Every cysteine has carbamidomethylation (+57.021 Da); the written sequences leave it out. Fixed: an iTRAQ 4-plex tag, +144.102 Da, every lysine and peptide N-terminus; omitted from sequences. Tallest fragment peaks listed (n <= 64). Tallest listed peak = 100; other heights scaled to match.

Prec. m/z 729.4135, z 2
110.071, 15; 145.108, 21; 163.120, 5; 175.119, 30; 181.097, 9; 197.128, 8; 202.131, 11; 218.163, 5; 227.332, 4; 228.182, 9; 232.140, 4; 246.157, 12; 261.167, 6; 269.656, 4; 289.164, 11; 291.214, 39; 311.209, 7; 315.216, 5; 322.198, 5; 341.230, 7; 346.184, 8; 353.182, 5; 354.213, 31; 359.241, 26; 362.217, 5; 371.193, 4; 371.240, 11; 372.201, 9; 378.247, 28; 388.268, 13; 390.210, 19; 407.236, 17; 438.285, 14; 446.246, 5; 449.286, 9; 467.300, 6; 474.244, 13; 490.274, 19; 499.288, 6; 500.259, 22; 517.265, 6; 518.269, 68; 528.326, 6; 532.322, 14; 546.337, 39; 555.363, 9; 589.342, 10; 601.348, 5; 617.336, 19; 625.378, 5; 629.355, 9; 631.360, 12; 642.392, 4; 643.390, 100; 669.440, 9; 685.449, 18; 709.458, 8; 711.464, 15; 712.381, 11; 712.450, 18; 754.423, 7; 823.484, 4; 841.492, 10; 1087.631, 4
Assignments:
  291.214 y1
  378.247 y2
  449.286 y3
  546.337 y4
  643.390 y5
  841.492 y7
  202.131 b1
  289.164 b2
  390.210 b3
  518.269 b4
  617.336 b5
  528.326 y4-H2O
  625.378 y5-H2O
  823.484 y7-H2O
  372.201 b3-H2O
  500.259 b4-H2O
  261.167 a2
  362.217 a3
  490.274 a4
  589.342 a5
  197.128 int. VP
  353.182 int. PPAS
  145.108 whole tag
Leading candidate: GSTQVPTPPASK (almost certain)
Mods: only the fixed ones
Precursor error: -0.3 ppm
Share of listed intensity explained: 53%
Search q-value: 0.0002
Protein: Alpha-N-acetylgalactosaminide alpha-2,6-sialyltransferase 2 (St6galnac2, C0J8I2)
Protein positions: 86-97
Organism: Mus musculus
Observed mass: 1456.812 Da
Order taken from the database: P6-T7

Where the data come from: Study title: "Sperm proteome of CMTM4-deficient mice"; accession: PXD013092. Source organism: Mus musculus. Conditions of this sample: material: sperm; itraq mix: Cmtm4 knockout and wild type. Proteins were subjected to digestion with trypsin. MS instrument: Q Exactive.